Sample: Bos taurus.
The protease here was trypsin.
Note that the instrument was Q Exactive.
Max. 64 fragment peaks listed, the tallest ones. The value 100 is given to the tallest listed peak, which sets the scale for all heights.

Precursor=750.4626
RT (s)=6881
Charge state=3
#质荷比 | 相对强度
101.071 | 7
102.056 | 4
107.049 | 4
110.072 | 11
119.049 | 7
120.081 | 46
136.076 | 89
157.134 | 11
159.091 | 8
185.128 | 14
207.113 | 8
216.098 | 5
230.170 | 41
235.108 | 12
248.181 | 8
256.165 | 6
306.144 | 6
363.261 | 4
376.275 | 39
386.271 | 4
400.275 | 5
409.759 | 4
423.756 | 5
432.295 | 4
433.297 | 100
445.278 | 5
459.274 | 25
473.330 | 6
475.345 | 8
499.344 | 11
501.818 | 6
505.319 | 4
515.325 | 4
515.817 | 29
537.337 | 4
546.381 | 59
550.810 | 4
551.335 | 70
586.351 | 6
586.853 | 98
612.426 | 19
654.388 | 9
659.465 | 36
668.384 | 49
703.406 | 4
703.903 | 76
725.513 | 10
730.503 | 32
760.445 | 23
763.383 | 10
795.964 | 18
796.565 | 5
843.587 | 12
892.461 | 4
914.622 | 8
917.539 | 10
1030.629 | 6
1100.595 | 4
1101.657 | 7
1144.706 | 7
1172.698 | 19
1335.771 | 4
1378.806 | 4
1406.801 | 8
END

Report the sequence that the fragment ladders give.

The precursor ion (m/z 750.4626, charge 3+) has a neutral mass of 2248.366 Da.

y series read C-terminus first; origin at water plus a proton (19.018):
y1 376.275: +357.257 = K(+229.16)
y2 433.297: +57.022 = G
y3 546.381: +113.084 = L/I
y4 659.465: +113.084 = L/I
y5 730.503: +71.038 = A
y6 843.587: +113.084 = L/I
y7 914.622: +71.035 = A
From the final y ion to the whole peptide (MH+): 1334.75 = an unassigned stretch

b ladder, read from the N-terminal end, beginning with a proton (1.007):
b1 386.271: +385.264 = R with the terminal +229.16
b? 917.539: +531.268 = an unassigned stretch
b? 1030.629: +113.090 = L/I
b? 1101.657: +71.028 = A
b? 1172.698: +71.041 = A
b? 1335.771: +163.073 = Y
b? 1406.801: +71.030 = A

From these steps alone: [TMT6plex]-R{531.268}LAAYALALLGK[TMT6plex]. I and L are not distinguished.

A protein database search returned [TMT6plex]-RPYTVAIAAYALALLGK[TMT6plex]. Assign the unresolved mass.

531.268 Da is PYTVA, whose residues add up to 531.269.
Its calculated mass is 2248.371 Da, and the precursor gives 2248.366.

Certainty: near certain
Identified fragments: 136.076 [imm(Y)], 157.134 [int. AI-CO], 185.128 [int. AI], 207.113 [int. AY-CO], 230.170 [cleaved tag], 235.108 [int. AY], 256.165 [int. AIA], 306.144 [int. AAY], 376.275 [y1], 386.271 [b1], 423.756 [b5++], 433.297 [y2], 459.274 [b6++], 515.817 [b7++], 546.381 [y3], 551.335 [b8++], 586.853 [b9++], 659.465 [y4], 668.384 [b10++], 703.903 [b11++], 730.503 [y5], 760.445 [b12++], 795.964 [b13++], 843.587 [y6], 914.622 [y7], 917.539 [b6], 1030.629 [b7], 1101.657 [b8], 1144.706 [a9], 1172.698 [b9], 1335.771 [b10], 1378.806 [a11], 1406.801 [b11]